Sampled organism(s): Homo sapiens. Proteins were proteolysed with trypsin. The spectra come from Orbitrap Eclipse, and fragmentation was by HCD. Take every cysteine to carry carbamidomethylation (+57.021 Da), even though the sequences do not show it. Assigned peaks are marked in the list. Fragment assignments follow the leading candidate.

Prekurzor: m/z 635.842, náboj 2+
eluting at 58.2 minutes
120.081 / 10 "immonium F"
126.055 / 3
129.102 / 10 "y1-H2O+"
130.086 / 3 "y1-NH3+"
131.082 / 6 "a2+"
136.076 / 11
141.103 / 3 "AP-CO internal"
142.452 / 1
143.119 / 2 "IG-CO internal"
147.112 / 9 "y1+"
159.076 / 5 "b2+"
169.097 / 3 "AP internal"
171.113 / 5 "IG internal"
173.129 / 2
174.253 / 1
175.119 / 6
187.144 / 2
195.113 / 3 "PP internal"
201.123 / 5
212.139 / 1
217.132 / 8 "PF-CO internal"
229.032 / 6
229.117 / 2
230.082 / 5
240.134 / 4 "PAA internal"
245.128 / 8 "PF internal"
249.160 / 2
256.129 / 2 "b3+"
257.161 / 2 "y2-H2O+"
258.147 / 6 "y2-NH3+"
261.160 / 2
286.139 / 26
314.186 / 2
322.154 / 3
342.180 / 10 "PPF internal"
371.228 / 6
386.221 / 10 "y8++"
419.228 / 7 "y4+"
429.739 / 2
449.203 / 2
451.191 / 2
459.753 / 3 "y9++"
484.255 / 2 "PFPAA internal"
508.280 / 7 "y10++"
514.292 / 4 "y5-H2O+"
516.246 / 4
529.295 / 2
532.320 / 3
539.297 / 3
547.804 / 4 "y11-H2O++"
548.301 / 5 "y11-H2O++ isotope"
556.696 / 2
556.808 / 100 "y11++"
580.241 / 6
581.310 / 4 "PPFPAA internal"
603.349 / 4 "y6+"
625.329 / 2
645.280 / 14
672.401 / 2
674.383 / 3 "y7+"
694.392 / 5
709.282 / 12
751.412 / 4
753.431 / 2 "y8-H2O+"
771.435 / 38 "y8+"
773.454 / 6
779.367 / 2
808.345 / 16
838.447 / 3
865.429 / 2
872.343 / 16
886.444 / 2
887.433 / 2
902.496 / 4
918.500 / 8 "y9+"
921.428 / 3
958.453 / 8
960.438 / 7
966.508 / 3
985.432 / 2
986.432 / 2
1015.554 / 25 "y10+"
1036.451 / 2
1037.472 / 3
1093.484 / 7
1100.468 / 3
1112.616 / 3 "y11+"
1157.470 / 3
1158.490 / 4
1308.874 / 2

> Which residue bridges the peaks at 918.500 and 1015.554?
They sit 97.054 apart, and that matches proline (P) (residue mass 97.053).

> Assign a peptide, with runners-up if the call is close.
SAPPFPAAIGSQK - very strong, 99%

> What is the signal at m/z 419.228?
It is y4+ at m/z 419.228: the last 4 residues (GSQK), charge 1+.

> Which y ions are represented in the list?
y1, y4, y6, y7, y8, y9, y10 and y11.

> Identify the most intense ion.
The annotation at m/z 556.808 is y11++, which stands for the last 11 residues (PPFPAAIGSQK), charge 2+.